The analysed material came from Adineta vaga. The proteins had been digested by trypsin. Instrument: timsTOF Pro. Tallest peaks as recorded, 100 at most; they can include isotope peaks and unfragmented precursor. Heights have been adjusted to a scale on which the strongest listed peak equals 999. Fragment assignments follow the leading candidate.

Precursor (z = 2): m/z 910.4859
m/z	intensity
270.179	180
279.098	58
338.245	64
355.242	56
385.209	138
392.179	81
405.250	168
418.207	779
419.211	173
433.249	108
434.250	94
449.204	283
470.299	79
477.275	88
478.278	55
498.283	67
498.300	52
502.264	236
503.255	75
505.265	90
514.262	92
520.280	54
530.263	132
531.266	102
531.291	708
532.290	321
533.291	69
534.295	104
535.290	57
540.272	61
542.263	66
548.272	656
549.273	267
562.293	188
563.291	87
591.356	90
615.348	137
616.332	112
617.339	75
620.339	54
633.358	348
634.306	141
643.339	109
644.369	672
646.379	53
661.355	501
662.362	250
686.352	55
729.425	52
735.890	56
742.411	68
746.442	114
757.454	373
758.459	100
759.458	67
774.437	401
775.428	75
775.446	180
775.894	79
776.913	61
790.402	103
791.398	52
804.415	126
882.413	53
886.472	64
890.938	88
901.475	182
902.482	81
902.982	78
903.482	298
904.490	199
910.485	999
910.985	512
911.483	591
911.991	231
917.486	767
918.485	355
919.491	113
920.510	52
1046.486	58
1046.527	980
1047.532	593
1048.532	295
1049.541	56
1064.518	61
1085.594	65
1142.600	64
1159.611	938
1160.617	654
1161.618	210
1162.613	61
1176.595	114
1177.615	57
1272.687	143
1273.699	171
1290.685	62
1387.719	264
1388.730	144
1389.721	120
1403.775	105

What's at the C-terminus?
Arginine, symbol R.

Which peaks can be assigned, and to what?
418.207: y3, 531.291: y4, 644.369: y5, 757.454: y6, 917.486: y7, 1046.527: y8, 1159.611: y9, 1272.687: y10, 1387.719: y11, 775.894: y12^2, 270.179: b3, 433.249: b4, 548.272: b5, 661.355: b6, 774.437: b7, 903.482: b8, 1176.595: b10, 514.262: y4-17, 530.263: b5-18, 643.339: b6-18, 405.250: a4, 633.358: a6, 746.442: a7, 901.475: precursor-18^2, 910.485: precursor^2, 279.098: internal YD, 392.179: internal LYD, 449.204: internal GLYD, 505.265: internal LYDI, 419.211: y3 13C, 532.290: y4 13C, 533.291: y4 13C2, 549.273: b5 13C, 662.362: b6 13C, 758.459: y6 13C, 759.458: y6 13C2, 775.446: b7 13C, 904.490: b8 13C, 910.985: precursor^2 13C, 911.483: precursor^2 13C2, 911.991: precursor^2 13C3, 918.485: y7 13C, 919.491: y7 13C2, 1047.532: y8 13C, 1048.532: y8 13C2, 1049.541: y8 13C3, 1160.617: y9 13C, 1161.618: y9 13C2, 1162.613: y9 13C3, 1273.699: y10 13C, 1388.730: y11 13C

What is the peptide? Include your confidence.
VGLYDILEC(cam)LLINER (prob. 99%)

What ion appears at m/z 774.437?
m/z 774.437 corresponds to b7, i.e. the first 7 residues (VGLYDIL), charge 1+.

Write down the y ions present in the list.
y3, y4, y5, y6, y7, y8, y9, y10, y11 and y12.